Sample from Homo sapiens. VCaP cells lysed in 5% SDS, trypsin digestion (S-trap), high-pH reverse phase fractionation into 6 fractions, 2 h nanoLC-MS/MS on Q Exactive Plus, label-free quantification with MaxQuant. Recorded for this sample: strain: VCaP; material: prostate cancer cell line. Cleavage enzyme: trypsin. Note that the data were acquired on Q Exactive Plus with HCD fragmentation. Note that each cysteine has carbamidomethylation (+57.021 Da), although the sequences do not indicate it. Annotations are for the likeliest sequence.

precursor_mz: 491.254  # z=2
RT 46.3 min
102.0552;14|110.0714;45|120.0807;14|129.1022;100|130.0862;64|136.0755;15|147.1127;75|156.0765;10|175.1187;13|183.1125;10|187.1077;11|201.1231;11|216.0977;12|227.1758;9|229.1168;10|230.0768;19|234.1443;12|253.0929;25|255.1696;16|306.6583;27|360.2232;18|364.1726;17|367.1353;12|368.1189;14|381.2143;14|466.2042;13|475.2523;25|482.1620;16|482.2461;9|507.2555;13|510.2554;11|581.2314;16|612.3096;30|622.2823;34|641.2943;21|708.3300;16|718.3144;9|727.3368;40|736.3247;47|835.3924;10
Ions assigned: [(147.1127, "y1"), (360.2232, "y3"), (475.2523, "y4"), (612.3096, "y5"), (306.6583, "y5++"), (727.3368, "y6"), (364.1726, "y6++"), (255.1696, "b2"), (507.2555, "b4"), (622.2823, "b5"), (736.3247, "b6"), (835.3924, "b7"), (129.1022, "y1-H2O"), (130.0862, "y1-NH3"), (718.3144, "b6-H2O"), (227.1758, "a2"), (708.3300, "a6"), (482.2461, "precursor-H2O++"), (201.1231, "int(LD-CO)"), (229.1168, "int(LD)"), (230.0768, "int(DN)"), (253.0929, "int(DH)"), (367.1353, "int(HDN)"), (368.1189, "int(DHD)"), (466.2042, "int(HDNV)"), (482.1620, "int(DHDN)"), (110.0714, "immonium H")]
Putative IDs:
- [Formyl]-LLDHDNVK, highly likely, 85%
- none of these, less likely, 15%
PTMs: formylation on the N-terminus | Elemental formula: C42H68N12O15 | Calculated monoisotopic mass: 980.4927 Da | Explained intensity: 81% | Backbone bonds with an ion: 6 of 7 | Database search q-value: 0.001 | Organism: Homo sapiens | Neutral mass: 980.493 Da | Residues whose order the peaks leave open: L1-L2